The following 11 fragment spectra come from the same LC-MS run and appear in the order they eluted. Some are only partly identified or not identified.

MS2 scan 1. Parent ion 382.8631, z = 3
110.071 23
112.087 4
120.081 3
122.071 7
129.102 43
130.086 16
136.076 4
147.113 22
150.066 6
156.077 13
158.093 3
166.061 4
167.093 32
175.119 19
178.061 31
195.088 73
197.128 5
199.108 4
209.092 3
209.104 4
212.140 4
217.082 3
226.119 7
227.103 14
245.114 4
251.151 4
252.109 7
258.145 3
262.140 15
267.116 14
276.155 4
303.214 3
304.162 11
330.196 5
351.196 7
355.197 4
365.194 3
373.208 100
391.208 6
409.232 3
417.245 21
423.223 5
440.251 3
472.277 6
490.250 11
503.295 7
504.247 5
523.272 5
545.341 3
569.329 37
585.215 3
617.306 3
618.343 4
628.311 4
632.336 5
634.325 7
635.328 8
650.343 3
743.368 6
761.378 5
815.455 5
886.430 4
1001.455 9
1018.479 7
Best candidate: KDEDNKLER (90%)
Modifications: none; Precursor mass error: -0.2 ppm; Neutral mass: 1145.567 Da; Order taken from the database: D2-D4
Marked peaks: [(112.087, "imm(R-17)"), (158.093, "y1-17"), (175.119, "y1"), (226.119, "b2-18"), (227.103, "b2-17"), (304.162, "y2"), (330.196, "y5^2+"), (417.245, "y3"), (545.341, "y4"), (585.215, "b5-17"), (886.430, "y7-17"), (1001.455, "y8-17"), (1018.479, "y8")]

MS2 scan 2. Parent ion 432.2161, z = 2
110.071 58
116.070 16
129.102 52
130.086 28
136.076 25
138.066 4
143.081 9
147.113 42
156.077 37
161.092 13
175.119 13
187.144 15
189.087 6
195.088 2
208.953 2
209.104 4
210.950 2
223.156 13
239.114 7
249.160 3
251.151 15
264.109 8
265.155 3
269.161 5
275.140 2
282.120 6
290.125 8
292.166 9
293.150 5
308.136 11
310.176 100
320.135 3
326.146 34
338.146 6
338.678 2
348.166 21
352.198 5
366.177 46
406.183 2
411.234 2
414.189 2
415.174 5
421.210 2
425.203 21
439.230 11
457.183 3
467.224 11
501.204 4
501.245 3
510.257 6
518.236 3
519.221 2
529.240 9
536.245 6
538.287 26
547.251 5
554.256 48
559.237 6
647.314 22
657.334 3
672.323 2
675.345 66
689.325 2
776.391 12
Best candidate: STHIDYK (99%)
Modifications: none; Precursor mass error: -1.0 ppm; Neutral mass: 862.418 Da; Order taken from the database: none
Marked peaks: [(110.071, "imm(H)"), (129.102, "y1-18"), (130.086, "y1-17"), (136.076, "imm(Y)"), (147.113, "y1"), (161.092, "a2"), (189.087, "b2"), (223.156, "int(HI-28)"), (239.114, "int(TH)"), (251.151, "int(HI)"), (292.166, "y2-18"), (293.150, "y2-17"), (308.136, "b3-18"), (310.176, "y2"), (326.146, "b3"), (352.198, "int(THI)"), (366.177, "int(HID)"), (411.234, "a4"), (425.203, "y3"), (439.230, "b4"), (467.224, "int(THID)"), (529.240, "int(HIDY)"), (536.245, "b5-18"), (538.287, "y4"), (554.256, "b5"), (657.334, "y5-18"), (675.345, "y5"), (776.391, "y6")]

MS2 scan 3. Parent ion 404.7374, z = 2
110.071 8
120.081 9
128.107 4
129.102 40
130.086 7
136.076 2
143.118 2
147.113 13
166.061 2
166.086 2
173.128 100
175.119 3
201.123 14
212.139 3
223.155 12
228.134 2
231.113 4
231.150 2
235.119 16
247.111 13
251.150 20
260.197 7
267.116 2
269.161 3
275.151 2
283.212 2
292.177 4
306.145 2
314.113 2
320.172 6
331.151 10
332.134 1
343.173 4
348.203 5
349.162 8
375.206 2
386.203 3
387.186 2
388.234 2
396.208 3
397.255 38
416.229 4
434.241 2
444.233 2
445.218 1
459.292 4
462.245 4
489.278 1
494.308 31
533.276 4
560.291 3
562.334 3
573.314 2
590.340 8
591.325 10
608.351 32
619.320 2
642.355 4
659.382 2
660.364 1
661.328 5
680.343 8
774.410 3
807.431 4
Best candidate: SINPHIK (98%)
Modifications: none; Precursor mass error: -0.0 ppm; Neutral mass: 807.460 Da; Order taken from the database: S1-I2
Marked peaks: [(110.071, "imm(H)"), (129.102, "y1-18"), (130.086, "y1-17"), (147.113, "y1"), (173.128, "a2"), (201.123, "b2"), (223.155, "int(HI-28)"), (228.134, "int(IN)"), (235.119, "int(PH)"), (251.150, "int(HI)"), (260.197, "y2"), (348.203, "int(PHI)"), (349.162, "int(NPH)"), (397.255, "y3"), (462.245, "int(INPH)"), (494.308, "y4"), (591.325, "y5-17"), (608.351, "y5")]

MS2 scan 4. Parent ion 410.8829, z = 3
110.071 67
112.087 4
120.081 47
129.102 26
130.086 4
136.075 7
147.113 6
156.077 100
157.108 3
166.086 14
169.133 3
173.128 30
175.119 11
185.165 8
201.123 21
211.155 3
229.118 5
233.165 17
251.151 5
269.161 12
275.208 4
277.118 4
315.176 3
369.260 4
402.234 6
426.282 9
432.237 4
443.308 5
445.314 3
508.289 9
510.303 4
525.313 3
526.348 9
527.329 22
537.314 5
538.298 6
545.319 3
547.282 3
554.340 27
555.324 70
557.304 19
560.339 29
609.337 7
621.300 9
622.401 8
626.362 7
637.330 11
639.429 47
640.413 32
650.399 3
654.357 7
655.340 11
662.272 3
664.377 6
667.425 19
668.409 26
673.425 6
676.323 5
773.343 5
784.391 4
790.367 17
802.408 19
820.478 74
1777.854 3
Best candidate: VIDINEEDRK (90%)
Modifications: none; Precursor mass error: +1.4 ppm; Neutral mass: 1229.627 Da; Order taken from the database: V1-I4, E7-R9
Marked peaks: [(112.087, "imm(R-17)"), (129.102, "y1-18"), (130.086, "y1-17"), (147.113, "y1"), (185.165, "a2"), (547.282, "y4"), (676.323, "y5"), (773.343, "y6-17"), (790.367, "y6")]

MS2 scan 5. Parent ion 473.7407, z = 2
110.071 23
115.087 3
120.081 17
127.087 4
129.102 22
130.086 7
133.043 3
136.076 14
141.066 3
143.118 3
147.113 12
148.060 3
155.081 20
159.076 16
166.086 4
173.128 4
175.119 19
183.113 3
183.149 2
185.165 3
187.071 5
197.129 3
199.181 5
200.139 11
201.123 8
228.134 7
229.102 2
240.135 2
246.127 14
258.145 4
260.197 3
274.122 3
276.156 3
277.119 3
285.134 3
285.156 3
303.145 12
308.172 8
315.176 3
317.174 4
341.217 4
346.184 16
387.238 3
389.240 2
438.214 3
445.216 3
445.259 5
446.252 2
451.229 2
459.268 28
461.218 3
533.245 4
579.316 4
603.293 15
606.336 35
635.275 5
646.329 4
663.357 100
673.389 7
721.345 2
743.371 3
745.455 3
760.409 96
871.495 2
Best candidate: DAPGFIGNR (99%)
Modifications: none; Precursor mass error: +0.0 ppm; Neutral mass: 945.467 Da; Order taken from the database: D1-A2, G7-N8
Marked peaks: [(120.081, "imm(F)"), (127.087, "int(PG-28)"), (155.081, "int(PG)"), (159.076, "a2"), (175.119, "y1"), (187.071, "b2"), (285.156, "int(IGN)"), (346.184, "y3"), (459.268, "y4"), (606.336, "y5"), (646.329, "y6-17"), (663.357, "y6"), (760.409, "y7")]

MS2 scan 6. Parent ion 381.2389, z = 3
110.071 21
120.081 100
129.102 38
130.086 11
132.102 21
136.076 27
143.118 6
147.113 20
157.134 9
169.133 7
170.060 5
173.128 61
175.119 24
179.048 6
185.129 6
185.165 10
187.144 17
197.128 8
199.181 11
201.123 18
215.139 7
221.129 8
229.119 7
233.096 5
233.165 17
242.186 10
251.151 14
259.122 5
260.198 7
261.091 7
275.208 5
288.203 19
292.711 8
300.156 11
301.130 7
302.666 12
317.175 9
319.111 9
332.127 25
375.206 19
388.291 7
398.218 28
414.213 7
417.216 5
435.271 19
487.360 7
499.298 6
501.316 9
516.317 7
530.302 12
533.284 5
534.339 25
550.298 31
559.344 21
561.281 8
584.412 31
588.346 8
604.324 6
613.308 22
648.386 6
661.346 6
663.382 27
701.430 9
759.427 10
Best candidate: MEALIPVLKK (90%)
Modifications: none; Precursor mass error: +0.7 ppm; Neutral mass: 1140.695 Da; Order taken from the database: M1-E2
Marked peaks: [(129.102, "y1-18"), (130.086, "y1-17"), (147.113, "y1"), (233.096, "a2"), (261.091, "b2"), (275.208, "y2"), (292.711, "y5^2+"), (332.127, "b3"), (388.291, "y3"), (487.360, "y4"), (584.412, "y5")]

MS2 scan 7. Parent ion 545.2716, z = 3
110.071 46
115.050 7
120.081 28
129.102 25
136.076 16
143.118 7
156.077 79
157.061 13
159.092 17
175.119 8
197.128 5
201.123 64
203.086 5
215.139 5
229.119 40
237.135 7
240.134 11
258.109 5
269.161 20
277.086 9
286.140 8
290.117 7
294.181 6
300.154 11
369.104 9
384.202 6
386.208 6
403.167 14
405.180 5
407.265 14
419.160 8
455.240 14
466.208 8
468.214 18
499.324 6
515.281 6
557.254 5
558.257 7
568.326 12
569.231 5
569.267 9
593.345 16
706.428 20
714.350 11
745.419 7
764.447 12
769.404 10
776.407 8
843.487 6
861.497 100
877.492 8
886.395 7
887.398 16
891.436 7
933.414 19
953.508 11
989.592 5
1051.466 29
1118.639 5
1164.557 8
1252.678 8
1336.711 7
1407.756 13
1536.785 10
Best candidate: VAGELLC[+57.0215]DYYFKR (90%)
Modifications: carbamidomethylation on C7; Precursor mass error: -2.5 ppm; Neutral mass: 1632.793 Da; Order taken from the database: V1-L5, Y9-K12
Marked peaks: [(120.081, "imm(F)"), (136.076, "imm(Y)"), (143.118, "a2"), (175.119, "y1"), (776.407, "y5"), (891.436, "y6"), (1051.466, "y7"), (1164.557, "y8")]

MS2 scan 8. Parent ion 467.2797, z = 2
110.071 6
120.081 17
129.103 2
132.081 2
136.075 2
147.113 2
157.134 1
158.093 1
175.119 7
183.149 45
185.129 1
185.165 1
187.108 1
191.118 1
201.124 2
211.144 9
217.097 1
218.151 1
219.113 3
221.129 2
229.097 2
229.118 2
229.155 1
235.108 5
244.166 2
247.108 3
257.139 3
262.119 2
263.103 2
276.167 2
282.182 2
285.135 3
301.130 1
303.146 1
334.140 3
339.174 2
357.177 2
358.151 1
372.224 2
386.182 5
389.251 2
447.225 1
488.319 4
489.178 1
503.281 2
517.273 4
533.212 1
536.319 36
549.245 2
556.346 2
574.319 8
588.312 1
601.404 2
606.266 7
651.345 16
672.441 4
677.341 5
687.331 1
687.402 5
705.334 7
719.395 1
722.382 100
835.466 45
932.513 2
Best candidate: FNAIISIR (90%)
Modifications: none; Precursor mass error: +0.5 ppm; Neutral mass: 932.545 Da; Order taken from the database: F1-N2, I5-I7
Marked peaks: [(120.081, "imm(F)"), (158.093, "y1-17"), (175.119, "y1"), (262.119, "b2"), (488.319, "y4"), (601.404, "y5"), (672.441, "y6")]

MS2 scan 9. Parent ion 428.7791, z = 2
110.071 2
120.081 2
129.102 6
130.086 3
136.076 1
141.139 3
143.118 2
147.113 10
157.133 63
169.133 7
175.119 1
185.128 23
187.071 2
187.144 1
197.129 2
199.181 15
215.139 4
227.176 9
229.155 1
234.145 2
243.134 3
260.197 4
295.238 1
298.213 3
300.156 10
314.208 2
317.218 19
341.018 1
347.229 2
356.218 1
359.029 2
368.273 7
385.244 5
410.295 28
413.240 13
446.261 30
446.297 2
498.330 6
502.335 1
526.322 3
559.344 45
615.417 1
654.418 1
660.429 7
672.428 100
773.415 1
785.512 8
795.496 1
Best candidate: ALLIEGLK (99%)
Modifications: none; Precursor mass error: +0.8 ppm; Neutral mass: 855.544 Da; Order taken from the database: none
Marked peaks: [(129.102, "y1-18"), (130.086, "y1-17"), (147.113, "y1"), (157.133, "a2"), (185.128, "b2"), (187.071, "int(EG)"), (199.181, "int(LL-28)"), (215.139, "int(IE-28)"), (227.176, "int(LL)"), (243.134, "int(IE)"), (260.197, "y2"), (298.213, "b3"), (300.156, "int(IEG)"), (317.218, "y3"), (356.218, "int(LIE)"), (413.240, "int(LIEG)"), (446.261, "y4"), (559.344, "y5"), (654.418, "y6-18"), (672.428, "y6"), (785.512, "y7")]

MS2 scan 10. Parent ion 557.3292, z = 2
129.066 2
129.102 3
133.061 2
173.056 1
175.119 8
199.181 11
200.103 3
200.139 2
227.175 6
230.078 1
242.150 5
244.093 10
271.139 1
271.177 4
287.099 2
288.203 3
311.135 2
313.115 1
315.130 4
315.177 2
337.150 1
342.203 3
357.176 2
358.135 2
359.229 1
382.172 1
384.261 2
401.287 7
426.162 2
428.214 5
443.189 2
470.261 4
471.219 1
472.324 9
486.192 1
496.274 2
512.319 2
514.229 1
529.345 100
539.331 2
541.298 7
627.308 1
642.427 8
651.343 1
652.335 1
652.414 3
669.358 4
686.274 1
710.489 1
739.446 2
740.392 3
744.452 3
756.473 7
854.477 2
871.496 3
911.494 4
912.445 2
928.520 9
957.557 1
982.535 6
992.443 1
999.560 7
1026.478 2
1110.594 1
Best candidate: GVNVEELLIK (70%) or LQDDIKKPR selected as M+1 (5%) or none of these (25%)
Another sequence also explains some of the peaks.
Neutral mass: 1112.644 Da
Marked peaks (first sequence): [(129.102, "a2"), (271.139, "b3"), (744.452, "y6"), (854.477, "b8"), (957.557, "y8")]
Probable co-eluting peptide: LLDQAQAGDNIGALLR (3+), giving y1 175.119, b2 227.175, y2 288.203, b3 342.203, y3 401.287, b4 470.261, y4 472.324, y5 529.345, b5 541.298, y6 642.427, b6 669.358, b7 740.392, y7 756.473, y8 871.496, b9 912.445, y9 928.520, y10 999.560, b10 1026.478

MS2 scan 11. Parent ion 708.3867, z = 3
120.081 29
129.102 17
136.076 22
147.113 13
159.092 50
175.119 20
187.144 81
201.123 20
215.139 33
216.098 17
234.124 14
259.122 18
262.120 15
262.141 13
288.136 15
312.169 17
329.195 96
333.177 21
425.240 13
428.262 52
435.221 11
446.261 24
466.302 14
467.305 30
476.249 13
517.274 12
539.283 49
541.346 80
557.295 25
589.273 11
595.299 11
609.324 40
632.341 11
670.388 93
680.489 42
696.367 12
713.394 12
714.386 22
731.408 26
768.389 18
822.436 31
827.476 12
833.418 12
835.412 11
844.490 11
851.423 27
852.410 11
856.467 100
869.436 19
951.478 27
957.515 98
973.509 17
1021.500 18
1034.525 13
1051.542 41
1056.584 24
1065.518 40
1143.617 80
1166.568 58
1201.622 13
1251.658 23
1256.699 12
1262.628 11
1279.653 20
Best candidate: TLNFVGVIITNENVYLADK (99%)
Modifications: none; Precursor mass error: +3.4 ppm; Neutral mass: 2122.138 Da; Order taken from the database: T1-L2, N3-F4, V5-G6, N13-V14
Marked peaks: [(120.081, "imm(F)"), (129.102, "y1-18"), (136.076, "imm(Y)"), (147.113, "y1"), (187.144, "a2"), (215.139, "b2"), (262.141, "y2"), (333.177, "y3"), (446.261, "y4"), (476.249, "b4"), (609.324, "y5"), (632.341, "b6"), (713.394, "b7-18"), (714.386, "b7-17"), (731.408, "b7"), (822.436, "y7"), (844.490, "b8"), (951.478, "y8"), (1065.518, "y9"), (1166.568, "y10"), (1262.628, "y11-17"), (1279.653, "y11")]

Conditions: Cleavage enzyme: trypsin. Tandem mass spectra were obtained on Orbitrap Exploris 480.